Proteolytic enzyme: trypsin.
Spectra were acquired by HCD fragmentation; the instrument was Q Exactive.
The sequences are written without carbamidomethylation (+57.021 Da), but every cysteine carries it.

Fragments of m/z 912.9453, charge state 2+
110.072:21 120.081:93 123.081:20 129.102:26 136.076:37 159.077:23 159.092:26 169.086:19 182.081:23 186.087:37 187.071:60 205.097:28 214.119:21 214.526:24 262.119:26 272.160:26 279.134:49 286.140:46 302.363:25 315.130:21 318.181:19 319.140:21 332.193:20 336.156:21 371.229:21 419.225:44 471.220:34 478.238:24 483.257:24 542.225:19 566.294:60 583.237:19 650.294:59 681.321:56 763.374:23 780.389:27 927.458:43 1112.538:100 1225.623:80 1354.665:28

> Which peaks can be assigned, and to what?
{"y3 +ANK": 332.19, "y4 +S": 419.23, "y5 +F": 566.29, "y6 +D": 681.32, "y7 +V": 780.39, "y8 +F": 927.46, "y10 +GQ": 1112.54, "y11 +L": 1225.62, "y12 +E": 1354.67, "b2 +DA": 187.07, "b3 +V": 286.14, "b5 +NA": 471.22, "y1-H2O": 129.10, "b6-NH3": 583.24, "a2": 159.08, "int NA": 186.09, "int VN": 214.12, "int NAE": 315.13, "imm F": 120.08}

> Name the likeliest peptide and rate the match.
DAVNAELGQFVDFSANK
ID confidence: secure

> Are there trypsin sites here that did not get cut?
It has none.

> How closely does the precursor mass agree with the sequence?
From the calculated m/z, 912.9418, an error of +3.9 ppm follows.

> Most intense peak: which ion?
Assignment for m/z 1112.538: y10, i.e. the last 10 residues (GQFVDFSANK), charge 1+.